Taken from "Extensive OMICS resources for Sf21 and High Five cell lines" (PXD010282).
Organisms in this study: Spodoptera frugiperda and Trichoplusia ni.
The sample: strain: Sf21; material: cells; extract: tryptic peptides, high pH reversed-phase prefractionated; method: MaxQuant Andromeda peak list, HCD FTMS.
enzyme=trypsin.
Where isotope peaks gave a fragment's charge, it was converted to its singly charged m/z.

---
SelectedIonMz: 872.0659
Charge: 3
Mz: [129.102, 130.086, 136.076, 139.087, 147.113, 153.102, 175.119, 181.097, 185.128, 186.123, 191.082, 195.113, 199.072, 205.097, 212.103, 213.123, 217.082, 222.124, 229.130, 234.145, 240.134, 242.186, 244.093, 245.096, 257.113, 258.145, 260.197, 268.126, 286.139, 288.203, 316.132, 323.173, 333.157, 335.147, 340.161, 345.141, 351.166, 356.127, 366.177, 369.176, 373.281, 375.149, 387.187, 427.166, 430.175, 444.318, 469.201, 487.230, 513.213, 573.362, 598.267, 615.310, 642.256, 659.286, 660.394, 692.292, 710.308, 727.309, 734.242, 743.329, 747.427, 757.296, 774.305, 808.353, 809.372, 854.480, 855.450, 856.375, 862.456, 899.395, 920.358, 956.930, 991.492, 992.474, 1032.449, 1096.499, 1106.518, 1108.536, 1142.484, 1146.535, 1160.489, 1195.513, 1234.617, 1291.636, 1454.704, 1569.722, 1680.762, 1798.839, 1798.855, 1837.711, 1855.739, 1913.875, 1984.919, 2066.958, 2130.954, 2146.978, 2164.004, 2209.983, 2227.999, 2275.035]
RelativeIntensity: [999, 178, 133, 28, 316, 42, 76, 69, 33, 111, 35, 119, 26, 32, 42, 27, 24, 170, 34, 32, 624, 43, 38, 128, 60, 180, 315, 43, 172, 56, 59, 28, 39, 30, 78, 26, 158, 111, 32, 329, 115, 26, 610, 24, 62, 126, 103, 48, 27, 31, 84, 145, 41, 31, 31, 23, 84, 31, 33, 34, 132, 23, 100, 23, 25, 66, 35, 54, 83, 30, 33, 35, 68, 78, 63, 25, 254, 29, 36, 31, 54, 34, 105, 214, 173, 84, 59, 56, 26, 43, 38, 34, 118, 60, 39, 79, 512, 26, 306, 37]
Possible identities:
1) EKEPM(+15.99)ANTQDYGKDEDSSEALLK | almost certain
Calculated mass: 2613.1752 Da
Precursor error: +0.3 ppm
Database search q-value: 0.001
Protein: Spectrin alpha chain isoform X1 (LOC118262349, A0A9R0DVP7)
Protein positions: 912-934
Measured neutral mass: 2613.176 Da
Marked peaks:
y1 147.113
y2 260.197
y3 373.281
y4 444.318
y5 573.362
y6 660.394
y7 747.427
y8 862.456
y9 991.492
y10 1106.518
y11 1234.617
y12 1291.636
y13 1454.704
y14 1569.722
y16 1798.839
y17²⁺ 956.930
y19 2130.954
y20 2227.999
b2 258.145
b3 387.187
b10 1160.489
y1-H2O 129.102
y1-NH3 130.086
y2-H2O 242.186
y15-NH3 1680.762
y19-CH4SO 2066.958
y20-CH4SO 2164.004
y20-H2O 2209.983
b2-H2O 240.134
b3-H2O 369.176
b8-H2O 899.395
b10-H2O 1142.484
AL internal 185.128
GK internal 186.123
SE-H2O internal 199.072
SE internal 217.082
QD internal 244.093
PM(+15.99) internal 245.096
PM(+15.99)A internal 316.132
TQD internal 345.141
SSEA internal 375.149
PM(+15.99)AN internal 430.175
PM(+15.99)ANTQ internal 659.286
Imm-Y 136.076